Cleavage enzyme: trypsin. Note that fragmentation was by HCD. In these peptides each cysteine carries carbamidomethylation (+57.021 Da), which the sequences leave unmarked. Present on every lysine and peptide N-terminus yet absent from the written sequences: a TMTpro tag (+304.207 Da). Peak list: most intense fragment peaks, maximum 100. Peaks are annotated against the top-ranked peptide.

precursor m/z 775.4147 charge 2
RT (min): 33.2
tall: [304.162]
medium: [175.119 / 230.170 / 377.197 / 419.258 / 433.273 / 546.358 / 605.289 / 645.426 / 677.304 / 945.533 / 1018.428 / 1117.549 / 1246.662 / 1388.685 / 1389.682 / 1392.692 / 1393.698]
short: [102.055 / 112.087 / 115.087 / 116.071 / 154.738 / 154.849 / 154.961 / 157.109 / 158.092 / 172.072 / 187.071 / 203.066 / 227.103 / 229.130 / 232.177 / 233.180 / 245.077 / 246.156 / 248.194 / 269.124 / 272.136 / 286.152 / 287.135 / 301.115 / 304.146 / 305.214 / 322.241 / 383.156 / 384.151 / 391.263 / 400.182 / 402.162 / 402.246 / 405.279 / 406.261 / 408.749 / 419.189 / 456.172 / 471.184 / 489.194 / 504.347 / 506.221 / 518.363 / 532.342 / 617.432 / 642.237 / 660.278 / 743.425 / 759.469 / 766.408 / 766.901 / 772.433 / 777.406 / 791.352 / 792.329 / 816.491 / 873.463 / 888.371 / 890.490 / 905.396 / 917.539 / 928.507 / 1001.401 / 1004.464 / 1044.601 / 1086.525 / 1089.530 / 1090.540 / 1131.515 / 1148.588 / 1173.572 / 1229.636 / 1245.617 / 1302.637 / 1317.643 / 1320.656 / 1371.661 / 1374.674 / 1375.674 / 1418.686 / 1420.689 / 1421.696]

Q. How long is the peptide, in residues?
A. It contains 11 residues.

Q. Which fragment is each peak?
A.
175.119 → y1
304.162 → y2
419.189 → y3
506.221 → y4
605.289 → y5
791.352 → y7
905.396 → y8
1004.464 → y9
1117.549 → y10
433.273 → b1
546.358 → b2
645.426 → b3
759.469 → b4
816.491 → b5
945.533 → b6
1044.601 → b7
1246.662 → b9
157.109 → y1-18
158.092 → y1-17
286.152 → y2-18
287.135 → y2-17
402.162 → y3-17
489.194 → y4-17
888.371 → y8-17
928.507 → b6-17
1229.636 → b9-17
405.279 → a1
518.363 → a2
617.432 → a3
917.539 → a6
766.408 → parent-18^2+
766.901 → parent-17^2+
172.072 → int NG
187.071 → int GE
203.066 → int SD
245.077 → int DE
301.115 → int NGE
400.182 → int VNGE
102.055 → imm. E
112.087 → imm. R-17
305.214 → cleaved tag

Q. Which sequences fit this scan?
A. QLVNGEVSDER (confidence 99%)
Likely also present: NIPEDNADMAR/2 at m/z 775.38, with y2 246.156, y3 377.197, b2 532.342, y6 677.304, y7 792.329, b5 873.463, y9 1018.428, y10 1131.515, b8 1173.572